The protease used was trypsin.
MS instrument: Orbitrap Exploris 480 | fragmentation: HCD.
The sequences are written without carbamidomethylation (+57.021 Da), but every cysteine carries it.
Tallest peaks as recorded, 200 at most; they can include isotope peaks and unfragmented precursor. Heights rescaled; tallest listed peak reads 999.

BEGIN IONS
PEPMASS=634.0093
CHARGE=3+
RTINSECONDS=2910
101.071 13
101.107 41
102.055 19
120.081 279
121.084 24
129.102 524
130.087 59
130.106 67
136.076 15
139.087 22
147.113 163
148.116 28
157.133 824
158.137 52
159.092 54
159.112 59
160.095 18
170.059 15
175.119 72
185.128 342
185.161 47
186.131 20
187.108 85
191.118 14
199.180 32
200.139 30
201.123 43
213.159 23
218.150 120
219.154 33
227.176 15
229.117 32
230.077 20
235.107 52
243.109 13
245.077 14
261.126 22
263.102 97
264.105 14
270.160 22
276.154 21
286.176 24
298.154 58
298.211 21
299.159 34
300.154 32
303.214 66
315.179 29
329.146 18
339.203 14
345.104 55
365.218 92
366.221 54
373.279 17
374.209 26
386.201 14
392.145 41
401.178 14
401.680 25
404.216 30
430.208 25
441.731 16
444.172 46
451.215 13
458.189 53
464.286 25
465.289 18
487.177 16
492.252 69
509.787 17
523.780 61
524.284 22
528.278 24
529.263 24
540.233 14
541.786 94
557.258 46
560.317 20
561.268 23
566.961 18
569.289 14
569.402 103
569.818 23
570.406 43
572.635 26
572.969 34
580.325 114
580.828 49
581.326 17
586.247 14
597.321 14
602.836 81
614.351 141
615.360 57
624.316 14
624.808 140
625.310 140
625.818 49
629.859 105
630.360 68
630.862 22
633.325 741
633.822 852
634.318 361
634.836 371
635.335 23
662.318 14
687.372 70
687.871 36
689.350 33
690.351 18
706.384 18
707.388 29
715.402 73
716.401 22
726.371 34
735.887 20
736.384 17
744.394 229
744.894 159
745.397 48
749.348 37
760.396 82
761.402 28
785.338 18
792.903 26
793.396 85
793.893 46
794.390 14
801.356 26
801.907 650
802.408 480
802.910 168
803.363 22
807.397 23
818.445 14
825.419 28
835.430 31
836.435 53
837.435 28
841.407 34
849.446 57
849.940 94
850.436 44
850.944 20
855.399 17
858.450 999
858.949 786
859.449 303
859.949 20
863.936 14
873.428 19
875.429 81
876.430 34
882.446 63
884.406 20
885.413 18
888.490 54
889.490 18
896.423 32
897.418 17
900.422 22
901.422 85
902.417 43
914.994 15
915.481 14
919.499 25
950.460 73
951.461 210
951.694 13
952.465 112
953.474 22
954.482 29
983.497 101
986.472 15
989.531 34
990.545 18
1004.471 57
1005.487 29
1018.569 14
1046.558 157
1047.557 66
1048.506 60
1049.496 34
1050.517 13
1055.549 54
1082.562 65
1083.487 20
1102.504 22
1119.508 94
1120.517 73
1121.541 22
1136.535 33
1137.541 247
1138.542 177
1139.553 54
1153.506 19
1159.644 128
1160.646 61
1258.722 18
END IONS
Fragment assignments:
- 175.119: y1 +R
- 303.214: y2 +K
- 560.317: y4 +QE
- 760.396: y6 +AE
- 888.490: y7 +K
- 989.531: y8 +T
- 1046.558: y9 +G
- 523.780: y9²⁺
- 1159.644: y10 +L
- 580.325: y10²⁺
- 629.859: y11²⁺ +V
- 687.372: y12²⁺ +D
- 744.394: y13²⁺ +N
- 801.907: y14²⁺ +D
- 858.450: y15²⁺ +I
- 572.635: y15³⁺
- 914.994: y16²⁺ +I
- 185.128: b2 +AI
- 298.211: b3 +I
- 735.887: y13-NH3²⁺
- 792.903: y14-H2O²⁺
- 793.396: y14-NH3²⁺
- 849.446: y15-H2O²⁺
- 849.940: y15-NH3²⁺
- 726.371: b14-NH3²⁺
- 157.133: a2
- 199.180: int(II-CO)
- 200.139: int(KA)
- 201.123: int(ID-CO)
- 213.159: int(VL)
- 227.176: int(II)
- 229.117: int(ID)
- 230.077: int(DN)
- 329.146: int(NDV)
- 345.104: int(DND)
- 386.201: int(QEK)
- 444.172: int(DNDV)
- 458.189: int(IDND)
- 101.071: imm. Q
- 101.107: imm. K
- 102.055: imm. E
- 158.137: a2+i
- 186.131: b2+i
- 524.284: y9²⁺+i
- 572.969: y15³⁺+i
- 580.828: y10²⁺+i
- 581.326: y10²⁺+2i
- 630.360: y11²⁺+i
- 630.862: y11²⁺+2i
- 687.871: y12²⁺+i
- 736.384: y13-NH3²⁺+i
- 744.894: y13²⁺+i
- 745.397: y13²⁺+2i
- 761.402: y6+i
- 793.893: y14-NH3²⁺+i
- 794.390: y14-NH3²⁺+2i
- 802.408: y14²⁺+i
- 802.910: y14²⁺+2i
- 850.436: y15-NH3²⁺+i
- 850.944: y15-NH3²⁺+2i
- 858.949: y15²⁺+i
- 859.449: y15²⁺+2i
- 859.949: y15²⁺+3i
- 889.490: y7+i
- 1047.557: y9+i
- 1160.646: y10+i
Match: AIIDNDVLGTKAEQEKR [0.99]
Modifications: none | Formula: C80H138N24O29 | Share of listed intensity explained: 46%
Probable co-eluting peptide: KWDENQVFAK (2+, m/z 632.82): y1 147.113, y2 218.150, b2 315.179, y3 365.218, b3 430.208, y4 464.286, y6 706.384, b6 801.356, y7 835.430, b7 900.422, y8 950.460, y9 1136.535